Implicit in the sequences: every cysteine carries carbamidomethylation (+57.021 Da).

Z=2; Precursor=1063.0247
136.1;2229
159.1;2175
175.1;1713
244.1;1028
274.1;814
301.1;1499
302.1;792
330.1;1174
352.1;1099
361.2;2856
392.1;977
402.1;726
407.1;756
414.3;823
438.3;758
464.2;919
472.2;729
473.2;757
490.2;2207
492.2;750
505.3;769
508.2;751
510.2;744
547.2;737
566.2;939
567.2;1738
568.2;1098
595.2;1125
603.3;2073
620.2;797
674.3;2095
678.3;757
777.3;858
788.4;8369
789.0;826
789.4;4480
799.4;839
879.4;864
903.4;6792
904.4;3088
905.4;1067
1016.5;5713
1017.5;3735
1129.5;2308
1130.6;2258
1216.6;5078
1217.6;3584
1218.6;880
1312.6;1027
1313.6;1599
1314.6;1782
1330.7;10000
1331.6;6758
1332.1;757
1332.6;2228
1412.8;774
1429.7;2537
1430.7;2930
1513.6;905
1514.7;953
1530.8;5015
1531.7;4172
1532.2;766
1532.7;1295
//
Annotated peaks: Imm-Y at 136.1; Imm-W at 159.1; y1 at 175.1; y2 at 274.1; b3 at 352.1; y3 at 361.2; b4-NH3 at 392.1; y4-H2O at 472.2; y4-NH3 at 473.2; y4 at 490.2; a5 at 567.2; b5 at 595.2; y5 at 603.3; y6 at 674.3; b6-H2O at 678.3; b7-H2O at 777.3; y7 at 788.4; y8 at 903.4; y8 M+1 at 904.4; y9 at 1016.5; y9 M+1 at 1017.5; y10 at 1129.5; y11 at 1216.6; y11 M+1 at 1217.6; y12-H2O at 1312.6; y12-NH3 at 1313.6; y12 at 1330.7; y12 M+1 at 1331.6; y13-NH3 at 1412.8; y13 at 1429.7; y14 at 1530.8; y14 M+1 at 1531.7
Sequence: GMYGWTVNSLIDNALESVR
Estimated confidence: 99%
Competing matches: n/a
Mods: none; Elemental formula: C93H145N25O30S; Precursor error: +1.8 ppm; Cleavages seen: 15 of 18; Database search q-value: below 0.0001; Source protein: Peptidase S8 and S53, subtilisin, kexin, sedolisin (Tery_2365, Q112I9); Protein positions: 561-579; Precursor neutral mass: 2124.035 Da; Order not fixed by the main ion series: G1-Y3, G4-W5

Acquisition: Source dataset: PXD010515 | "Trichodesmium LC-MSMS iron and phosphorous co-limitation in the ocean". The sample is from Trichodesmium erythraeum IMS101. Experimental condition: strain: IMS101. Enzyme used for proteolysis: trypsin. Acquired on Orbitrap Fusion. Fragment tolerance: 0.5 m/z.